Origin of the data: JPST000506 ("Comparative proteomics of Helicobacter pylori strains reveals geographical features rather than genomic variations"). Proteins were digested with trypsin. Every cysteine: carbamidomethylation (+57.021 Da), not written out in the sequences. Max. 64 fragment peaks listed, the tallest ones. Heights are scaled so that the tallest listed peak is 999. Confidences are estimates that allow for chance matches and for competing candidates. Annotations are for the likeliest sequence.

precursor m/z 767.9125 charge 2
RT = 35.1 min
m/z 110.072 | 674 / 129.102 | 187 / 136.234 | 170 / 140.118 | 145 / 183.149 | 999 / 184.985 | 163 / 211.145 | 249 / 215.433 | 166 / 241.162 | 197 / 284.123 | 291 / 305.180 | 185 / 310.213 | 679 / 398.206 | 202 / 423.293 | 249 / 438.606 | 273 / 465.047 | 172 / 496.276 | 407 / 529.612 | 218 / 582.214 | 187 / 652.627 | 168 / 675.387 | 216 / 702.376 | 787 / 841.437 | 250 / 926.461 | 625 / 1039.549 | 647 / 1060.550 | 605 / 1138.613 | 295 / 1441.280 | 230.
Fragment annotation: 110.072 -> immonium H, 129.102 -> y1-H2O, 183.149 -> internal PI-CO, 211.145 -> internal PI, 284.123 -> b3, 305.180 -> y3, 310.213 -> internal PIV, 423.293 -> internal PIVI, 496.276 -> b5, 702.376 -> y7, 926.461 -> y9, 1039.549 -> y10, 1138.613 -> y11
Best hit: GEPIVISHPNSVSAK
Confidence: 90%
Modified residues: none
Molecular formula: C67H111N19O22
Calculated monoisotopic mass: 1533.8151 Da
Intensity explained: 65%
From protein: Iron-sulfur cluster carrier protein (mrp, O24999)
Protein's organism: Helicobacter pylori
Precursor neutral mass: 1533.810 Da
Order not fixed by the main ion series: G1-P3, S7-H8, P9-V12, S13-K15